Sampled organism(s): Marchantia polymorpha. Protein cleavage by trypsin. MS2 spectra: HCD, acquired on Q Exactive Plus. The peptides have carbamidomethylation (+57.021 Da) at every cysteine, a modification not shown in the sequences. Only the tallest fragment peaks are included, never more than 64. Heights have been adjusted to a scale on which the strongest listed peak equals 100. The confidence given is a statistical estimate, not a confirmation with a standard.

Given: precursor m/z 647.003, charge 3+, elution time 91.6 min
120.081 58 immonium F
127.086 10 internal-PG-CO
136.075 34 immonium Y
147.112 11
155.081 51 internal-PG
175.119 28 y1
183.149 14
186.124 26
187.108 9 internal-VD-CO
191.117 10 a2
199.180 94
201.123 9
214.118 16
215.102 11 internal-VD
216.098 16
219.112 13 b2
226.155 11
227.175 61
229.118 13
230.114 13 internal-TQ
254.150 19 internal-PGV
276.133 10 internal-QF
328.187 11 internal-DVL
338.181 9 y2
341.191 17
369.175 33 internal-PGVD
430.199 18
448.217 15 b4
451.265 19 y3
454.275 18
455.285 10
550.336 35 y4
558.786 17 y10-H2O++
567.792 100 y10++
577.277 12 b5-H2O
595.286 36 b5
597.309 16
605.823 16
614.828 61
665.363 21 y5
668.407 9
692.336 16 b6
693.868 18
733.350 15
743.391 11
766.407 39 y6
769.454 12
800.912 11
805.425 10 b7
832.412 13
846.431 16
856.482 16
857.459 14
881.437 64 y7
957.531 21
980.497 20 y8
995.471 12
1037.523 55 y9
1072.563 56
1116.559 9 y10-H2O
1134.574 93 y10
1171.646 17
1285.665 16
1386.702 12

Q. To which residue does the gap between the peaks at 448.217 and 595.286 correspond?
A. With a residue mass of 147.068, phenylalanine (F) matches the gap of 147.069.

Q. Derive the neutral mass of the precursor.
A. Taking the proton mass 1.00728 off the m/z and then multiplying by 3 gives 1937.987 Da.

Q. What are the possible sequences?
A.
1) FATQFPIPGVDTDVLYR, probability 99%

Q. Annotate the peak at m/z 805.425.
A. Identity of m/z 805.425: b7 - the first 7 residues (FATQFPI), charge 1+.